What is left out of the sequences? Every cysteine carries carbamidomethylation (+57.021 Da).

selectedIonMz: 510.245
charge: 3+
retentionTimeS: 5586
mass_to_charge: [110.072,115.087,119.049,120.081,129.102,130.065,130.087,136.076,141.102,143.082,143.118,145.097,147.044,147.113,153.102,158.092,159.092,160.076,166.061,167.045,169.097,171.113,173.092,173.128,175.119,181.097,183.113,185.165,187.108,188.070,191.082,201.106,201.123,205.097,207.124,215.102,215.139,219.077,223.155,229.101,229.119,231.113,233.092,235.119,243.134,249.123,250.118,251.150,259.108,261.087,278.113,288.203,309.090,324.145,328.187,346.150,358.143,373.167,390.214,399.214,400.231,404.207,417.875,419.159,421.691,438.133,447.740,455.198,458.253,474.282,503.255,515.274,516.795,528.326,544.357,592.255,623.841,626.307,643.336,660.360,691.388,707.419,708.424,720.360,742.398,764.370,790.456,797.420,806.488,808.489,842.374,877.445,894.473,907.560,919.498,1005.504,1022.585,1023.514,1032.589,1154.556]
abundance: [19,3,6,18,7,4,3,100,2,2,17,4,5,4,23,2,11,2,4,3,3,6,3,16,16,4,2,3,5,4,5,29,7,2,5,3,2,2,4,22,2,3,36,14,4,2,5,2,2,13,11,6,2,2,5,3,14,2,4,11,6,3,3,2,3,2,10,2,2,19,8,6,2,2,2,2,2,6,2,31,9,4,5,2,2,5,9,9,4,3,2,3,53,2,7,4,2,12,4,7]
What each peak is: 175.12 -> y1 +R | 288.20 -> y2 +I | 474.28 -> y3 +W | 660.36 -> y4 +W | 797.42 -> y5 +H | 399.21 -> y5^2 | 894.47 -> y6 +P | 447.74 -> y6^2 | 1023.51 -> y7 +E | 1154.56 -> y8 +M | 626.31 -> y9^2 +P | 417.88 -> y9^3 | 278.11 -> b2 +YN | 158.09 -> y1-17 | 643.34 -> y4-17 | 877.45 -> y6-17 | 1005.50 -> y7-18 | 503.26 -> y7-18^2 | 261.09 -> b2-17 | 358.14 -> b3-17 | 250.12 -> a2 | 201.11 -> internal-PM-28 | 207.12 -> internal-PH-28 | 229.10 -> internal-PM | 235.12 -> internal-PH | 324.15 -> internal-HW | 373.17 -> internal-WW | 455.20 -> internal-PMEP | 592.26 -> internal-PMEPH | 720.36 -> internal-PHWWI | 110.07 -> imm. H | 136.08 -> imm. Y | 159.09 -> imm. W
Best candidate: YNPMEPHWWIR
Certainty: 99%
Runners-up: -
Formula: C73H97N19O16S
Calculated mass: 1527.7081 Da
Matched intensity: 58%
Bonds covered: 9 of 10
Protein match: 'D-beta-hydroxybutyrate dehydrogenase, mitochondrial ' (BDH1, E6ZIX0)
Protein's organism: Dicentrarchus labrax
Neutral mass: 1527.713 Da
Order taken from the database: Y1-N2

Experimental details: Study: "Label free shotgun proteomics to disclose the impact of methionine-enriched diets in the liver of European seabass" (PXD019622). The sample originates from Dicentrarchus labrax. The sample: material: liver; time: 85 days of feeding. Proteins were subjected to digestion with trypsin. For these measurements the instrument was Q Exactive.